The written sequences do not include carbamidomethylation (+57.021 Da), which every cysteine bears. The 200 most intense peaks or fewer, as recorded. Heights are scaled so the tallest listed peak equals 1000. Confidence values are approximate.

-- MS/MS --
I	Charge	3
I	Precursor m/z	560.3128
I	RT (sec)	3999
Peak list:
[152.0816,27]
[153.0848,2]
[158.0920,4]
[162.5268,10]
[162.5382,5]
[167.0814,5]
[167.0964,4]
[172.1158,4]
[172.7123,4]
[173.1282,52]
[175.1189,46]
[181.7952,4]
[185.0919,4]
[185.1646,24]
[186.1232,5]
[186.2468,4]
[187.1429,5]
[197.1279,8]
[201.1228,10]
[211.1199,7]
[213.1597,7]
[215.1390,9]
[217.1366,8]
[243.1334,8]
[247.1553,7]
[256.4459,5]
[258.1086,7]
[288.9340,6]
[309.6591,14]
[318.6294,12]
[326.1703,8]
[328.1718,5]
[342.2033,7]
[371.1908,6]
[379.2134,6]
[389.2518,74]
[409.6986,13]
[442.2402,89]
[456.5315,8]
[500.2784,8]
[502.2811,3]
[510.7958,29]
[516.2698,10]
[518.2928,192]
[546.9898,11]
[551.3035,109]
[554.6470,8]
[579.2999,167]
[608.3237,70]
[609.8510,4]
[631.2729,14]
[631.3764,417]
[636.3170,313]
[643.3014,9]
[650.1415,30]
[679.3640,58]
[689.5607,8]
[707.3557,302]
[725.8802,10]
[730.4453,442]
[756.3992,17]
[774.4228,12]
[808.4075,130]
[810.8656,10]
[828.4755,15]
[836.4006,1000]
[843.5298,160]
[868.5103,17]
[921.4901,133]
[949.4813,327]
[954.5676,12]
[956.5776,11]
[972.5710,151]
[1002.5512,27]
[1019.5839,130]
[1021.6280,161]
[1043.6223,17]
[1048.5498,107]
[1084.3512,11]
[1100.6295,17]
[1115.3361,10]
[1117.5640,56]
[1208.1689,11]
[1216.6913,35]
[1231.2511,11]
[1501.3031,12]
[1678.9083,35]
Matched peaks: 175.12 (y1); 389.25 (y3); 518.29 (y4); 631.38 (y5); 730.45 (y6); 843.53 (y7); 972.57 (y8); 1100.63 (y10); 442.24 (b4); 579.30 (b5); 636.32 (b6); 707.36 (b7); 836.40 (b8); 949.48 (b9); 1048.55 (b10); 158.09 (y1-17); 186.12 (y3-18(2+)); 500.28 (y4-18); 954.57 (y8-18); 211.12 (b2-17); 309.66 (b6-18(2+)); 409.70 (b8-18(2+)); 516.27 (b10-17(2+)); 551.30 (a5); 608.32 (a6); 679.36 (a7); 808.41 (a8); 921.49 (a9); 185.16 (internal-IV-28); 187.14 (internal-TL-28); 197.13 (internal-TL-18); 213.16 (internal-IV); 215.14 (internal-TL); 243.13 (internal-EI); 258.11 (internal-GAE); 342.20 (internal-EIV); 371.19 (internal-GAEI)
Plausible peptides:
- ARVDHGAEIVIETLR (firm, 99%)
Modified residues: none | Calculated monoisotopic mass: 1677.9162 Da | Mass error: +0.2 ppm | Intensity explained: 83% | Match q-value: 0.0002 | Protein match: Microtubule-associated protein (LOC113108378, A0A6P6Q501) | Position in protein: 1657-1671

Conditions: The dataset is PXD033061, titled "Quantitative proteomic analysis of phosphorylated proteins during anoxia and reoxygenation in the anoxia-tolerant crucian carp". Sampled organism(s): Carassius carassius. Conditions of this sample: material: brain; extract: phosphopeptides (TiO2 enrichment). Protease: trypsin. Analysis was carried out on Q Exactive.